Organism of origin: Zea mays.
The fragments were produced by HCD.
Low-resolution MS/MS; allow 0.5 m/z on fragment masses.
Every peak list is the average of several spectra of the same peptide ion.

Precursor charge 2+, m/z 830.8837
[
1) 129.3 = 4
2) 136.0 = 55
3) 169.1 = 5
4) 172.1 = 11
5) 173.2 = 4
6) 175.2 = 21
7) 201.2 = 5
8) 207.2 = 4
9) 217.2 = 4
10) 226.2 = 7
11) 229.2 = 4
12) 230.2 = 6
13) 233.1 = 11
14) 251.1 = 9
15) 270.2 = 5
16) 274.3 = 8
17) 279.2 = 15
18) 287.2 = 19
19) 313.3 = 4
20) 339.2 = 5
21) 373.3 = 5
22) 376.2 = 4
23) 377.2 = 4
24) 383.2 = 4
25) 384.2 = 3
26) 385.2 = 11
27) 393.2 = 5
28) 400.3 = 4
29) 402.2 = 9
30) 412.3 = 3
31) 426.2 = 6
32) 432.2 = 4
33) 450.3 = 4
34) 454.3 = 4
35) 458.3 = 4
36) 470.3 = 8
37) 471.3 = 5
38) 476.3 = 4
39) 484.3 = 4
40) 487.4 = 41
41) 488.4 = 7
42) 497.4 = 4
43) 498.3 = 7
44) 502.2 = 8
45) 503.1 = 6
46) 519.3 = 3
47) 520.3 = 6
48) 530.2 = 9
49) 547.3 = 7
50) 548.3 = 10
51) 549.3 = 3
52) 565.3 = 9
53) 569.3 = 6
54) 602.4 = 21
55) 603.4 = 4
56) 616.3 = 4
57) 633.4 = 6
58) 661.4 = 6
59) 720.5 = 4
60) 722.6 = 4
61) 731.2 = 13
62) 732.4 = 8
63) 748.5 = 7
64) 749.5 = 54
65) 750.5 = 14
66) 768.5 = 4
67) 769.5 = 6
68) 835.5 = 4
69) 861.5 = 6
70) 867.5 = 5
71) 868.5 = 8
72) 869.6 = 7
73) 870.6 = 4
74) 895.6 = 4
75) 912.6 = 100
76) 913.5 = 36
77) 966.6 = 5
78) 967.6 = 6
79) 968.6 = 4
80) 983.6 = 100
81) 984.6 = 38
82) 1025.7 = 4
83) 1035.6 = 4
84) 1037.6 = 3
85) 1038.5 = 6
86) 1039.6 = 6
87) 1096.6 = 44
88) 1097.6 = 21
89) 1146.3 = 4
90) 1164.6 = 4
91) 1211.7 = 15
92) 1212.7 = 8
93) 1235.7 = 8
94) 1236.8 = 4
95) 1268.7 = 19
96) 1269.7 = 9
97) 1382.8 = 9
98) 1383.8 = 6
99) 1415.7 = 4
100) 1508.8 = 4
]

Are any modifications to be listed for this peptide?
The answer is no.

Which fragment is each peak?
175.2 y1 +R; 274.3 y2 +V; 373.3 y3 +V; 487.4 y4 +N; 602.4 y5 +D; 749.5 y6 +F; 912.6 y7 +Y; 983.6 y8 +A; 1096.6 y9 +L; 1211.7 y10 +D; 1268.7 y11 +G; 1382.8 y12 +N; 279.2 b2 +YD; 393.2 b3 +N; 450.3 b4 +G; 565.3 b5 +D; 470.3 y4-NH3; 966.6 y8-NH3; 376.2 b3-NH3; 432.2 b4-H2O; 547.3 b5-H2O; 548.3 b5-NH3; 661.4 b6-NH3; 251.1 a2; 488.4 y4 isotope; 549.3 b5-NH3 isotope; 603.4 y5 isotope; 750.5 y6 isotope; 913.5 y7 isotope; 984.6 y8 isotope; 1097.6 y9 isotope; 1212.7 y10 isotope; 1269.7 y11 isotope; 1383.8 y12 isotope

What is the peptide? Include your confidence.
YDNGDLAYFDNVVR 99%